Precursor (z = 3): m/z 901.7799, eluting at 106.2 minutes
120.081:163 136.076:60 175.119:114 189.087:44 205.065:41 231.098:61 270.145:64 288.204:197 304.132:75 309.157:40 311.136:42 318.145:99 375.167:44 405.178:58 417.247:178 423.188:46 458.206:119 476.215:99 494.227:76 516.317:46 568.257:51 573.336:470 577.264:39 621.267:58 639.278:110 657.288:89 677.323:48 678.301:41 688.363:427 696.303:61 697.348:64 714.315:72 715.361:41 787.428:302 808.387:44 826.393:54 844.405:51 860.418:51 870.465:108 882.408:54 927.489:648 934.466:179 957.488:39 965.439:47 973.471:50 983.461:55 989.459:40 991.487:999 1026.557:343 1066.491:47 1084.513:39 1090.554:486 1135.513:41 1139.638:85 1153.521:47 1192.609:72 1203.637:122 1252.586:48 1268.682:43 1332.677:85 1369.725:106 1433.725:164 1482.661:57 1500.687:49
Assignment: TSFSAYGPATTSVTEIVGM(ox)VDGVEIR
Estimated confidence: very high, 99%
Mods: oxidation on M19
Theoretical neutral mass: 2702.3109 Da
Mass error: +2.6 ppm
Intensity explained: 87%
Backbone bonds with an ion: 21 of 25
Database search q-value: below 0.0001
Neutral mass: 2702.318 Da
Fragment matches: 120.081 (immonium F) | 136.076 (immonium Y) | 175.119 (y1) | 189.087 (b2) | 205.065 (internal GM(ox)) | 231.098 (internal TE) | 270.145 (internal PAT) | 288.204 (y2) | 304.132 (internal VGM(ox)) | 318.145 (b3-H2O) | 405.178 (b4-H2O) | 417.247 (y3) | 423.188 (b4) | 476.215 (b5-H2O) | 494.227 (b5) | 516.317 (y4) | 573.336 (y5) | 639.278 (b6-H2O) | 657.288 (b6) | 688.363 (y6) | 696.303 (b7-H2O) | 714.315 (b7) | 787.428 (y7) | 870.465 (y8-CH4SO) | 882.408 (b9) | 927.489 (y9-CH4SO) | 934.466 (y8) | 965.439 (b10-H2O) | 973.471 (y9-H2O) | 983.461 (b10) | 991.487 (y9) | 1026.557 (y10-CH4SO) | 1066.491 (b11-H2O) | 1084.513 (b11) | 1090.554 (y10) | 1139.638 (y11-CH4SO) | 1153.521 (b12-H2O) | 1203.637 (y11) | 1252.586 (b13-H2O) | 1268.682 (y12-CH4SO) | 1332.677 (y12) | 1369.725 (y13-CH4SO) | 1433.725 (y13) | 1482.661 (b15-H2O) | 1500.687 (b15)

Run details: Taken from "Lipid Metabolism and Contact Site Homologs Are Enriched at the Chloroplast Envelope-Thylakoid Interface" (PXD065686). Species of origin: Lathyrus oleraceus. The study asks how lipids move from the chloroplast envelope to the thylakoid membrane, testing for direct membrane contacts. Pea chloroplast membranes were split into inner envelope and thylakoid fractions and then separated on continuous sucrose gradients. Serial gradient fractions were profiled by proteomics to find proteins enriched in an intermediate-density membrane population. Experimental condition: material: chloroplast membrane fraction; extract: sucrose gradient membrane fraction, in-gel tryptic digest. Digested with trypsin. MS/MS acquired on Orbitrap Eclipse.